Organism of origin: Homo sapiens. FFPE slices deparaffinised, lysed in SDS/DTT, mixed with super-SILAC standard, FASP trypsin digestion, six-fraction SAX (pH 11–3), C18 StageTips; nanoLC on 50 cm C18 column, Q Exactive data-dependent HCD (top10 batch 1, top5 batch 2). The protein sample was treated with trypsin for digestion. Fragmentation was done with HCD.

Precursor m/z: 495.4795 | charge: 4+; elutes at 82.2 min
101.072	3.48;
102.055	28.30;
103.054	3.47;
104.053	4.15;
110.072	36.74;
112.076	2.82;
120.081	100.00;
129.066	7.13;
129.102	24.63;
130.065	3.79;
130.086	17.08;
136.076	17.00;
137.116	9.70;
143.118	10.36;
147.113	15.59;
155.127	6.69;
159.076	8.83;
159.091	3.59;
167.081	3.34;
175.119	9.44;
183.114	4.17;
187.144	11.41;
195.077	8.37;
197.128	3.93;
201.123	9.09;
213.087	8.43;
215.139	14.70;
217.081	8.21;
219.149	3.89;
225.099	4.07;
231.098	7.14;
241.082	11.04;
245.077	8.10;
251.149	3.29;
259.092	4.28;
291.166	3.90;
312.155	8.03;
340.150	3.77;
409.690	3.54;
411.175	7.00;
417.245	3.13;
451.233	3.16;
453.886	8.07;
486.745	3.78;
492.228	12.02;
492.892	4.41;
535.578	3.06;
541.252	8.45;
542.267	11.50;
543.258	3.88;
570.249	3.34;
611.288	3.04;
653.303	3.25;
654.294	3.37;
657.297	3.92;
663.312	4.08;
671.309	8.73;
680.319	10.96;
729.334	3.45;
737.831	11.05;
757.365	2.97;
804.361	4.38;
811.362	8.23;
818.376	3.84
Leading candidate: EEVFDERAANFENHSGK - 99%
Elemental formula: C84H123N25O31 | Theoretical neutral mass: 1977.8817 Da | Backbone bonds with an ion: 9 of 16 | Source protein: Vinculin (VCL, P18206) | Observed mass: 1977.889 Da
Interpreted peaks: 147.113 is y1; 291.166 is y3; 542.267 is y5; 671.309 is y6; 818.376 is y7; 409.690 is y7^2+; 680.319 is y12^2+; 453.886 is y12^3+; 737.831 is y13^2+; 492.228 is y13^3+; 811.362 is y14^2+; 541.252 is y14^3+; 259.092 is b2; 129.102 is y1-18; 130.086 is y1-17; 653.303 is y6-18; 654.294 is y6-17; 729.334 is y13-17^2+; 241.082 is b2-18; 340.150 is b3-18; 102.055 is a1; 231.098 is a2; 217.081 is internal DE-28; 225.099 is internal HS; 245.077 is internal DE; 110.072 is Imm-H; 120.081 is Imm-F